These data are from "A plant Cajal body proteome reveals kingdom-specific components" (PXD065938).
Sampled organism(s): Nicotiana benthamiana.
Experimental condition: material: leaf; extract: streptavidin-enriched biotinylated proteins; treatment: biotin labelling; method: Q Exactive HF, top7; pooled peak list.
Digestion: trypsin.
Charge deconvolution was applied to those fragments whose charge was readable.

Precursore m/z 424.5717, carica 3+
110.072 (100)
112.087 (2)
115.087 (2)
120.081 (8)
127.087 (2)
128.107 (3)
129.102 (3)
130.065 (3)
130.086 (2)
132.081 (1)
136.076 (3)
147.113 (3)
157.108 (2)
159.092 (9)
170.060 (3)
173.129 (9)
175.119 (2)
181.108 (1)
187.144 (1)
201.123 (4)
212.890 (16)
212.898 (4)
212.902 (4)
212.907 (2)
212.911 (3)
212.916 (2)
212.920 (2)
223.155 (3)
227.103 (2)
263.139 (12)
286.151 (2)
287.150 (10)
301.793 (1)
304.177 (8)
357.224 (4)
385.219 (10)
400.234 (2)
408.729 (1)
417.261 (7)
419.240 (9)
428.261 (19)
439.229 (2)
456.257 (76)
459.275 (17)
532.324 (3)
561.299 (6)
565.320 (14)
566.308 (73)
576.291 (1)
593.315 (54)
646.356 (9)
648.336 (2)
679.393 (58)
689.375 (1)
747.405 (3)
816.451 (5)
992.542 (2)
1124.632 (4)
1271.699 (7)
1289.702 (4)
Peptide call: REVAHIFRPF [99%]
PTMs: none
Theoretical neutral mass: 1270.6935 Da
Error: -0.2 ppm
Backbone bonds with an ion: 7 of 9
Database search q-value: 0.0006
Neutral mass: 1270.693 Da
Specificity: one end was not made by the enzyme
Residues the ladder does not order: R1-E2, P9-F10
Peak labels:
110.072 (100) [Imm-H]
112.087 (2) [Imm-R-NH3]
115.087 (2) [none]
120.081 (8) [Imm-F]
127.087 (2) [none]
128.107 (3) [none]
129.102 (3) [none]
130.065 (3) [none]
130.086 (2) [none]
132.081 (1) [none]
136.076 (3) [none]
147.113 (3) [none]
157.108 (2) [none]
159.092 (9) [none]
170.060 (3) [none]
173.129 (9) [none]
175.119 (2) [none]
181.108 (1) [none]
187.144 (1) [none]
201.123 (4) [none]
212.890 (16) [none]
212.898 (4) [none]
212.902 (4) [none]
212.907 (2) [none]
212.911 (3) [none]
212.916 (2) [none]
212.920 (2) [none]
223.155 (3) [none]
227.103 (2) [none]
263.139 (12) [y2]
286.151 (2) [b2]
287.150 (10) [none]
301.793 (1) [none]
304.177 (8) [int(FR)]
357.224 (4) [a3]
385.219 (10) [b3]
400.234 (2) [none]
408.729 (1) [y6(2+)]
417.261 (7) [int(IFR)]
419.240 (9) [y3]
428.261 (19) [a4]
439.229 (2) [b4-NH3]
456.257 (76) [b4]
459.275 (17) [none]
532.324 (3) [none]
561.299 (6) [none]
565.320 (14) [a5]
566.308 (73) [y4]
576.291 (1) [b5-NH3]
593.315 (54) [b5]
646.356 (9) [none]
648.336 (2) [none]
679.393 (58) [y5]
689.375 (1) [b6-NH3]
747.405 (3) [none]
816.451 (5) [y6]
992.542 (2) [b8-NH3]
1124.632 (4) [none]
1271.699 (7) [precursor]
1289.702 (4) [none]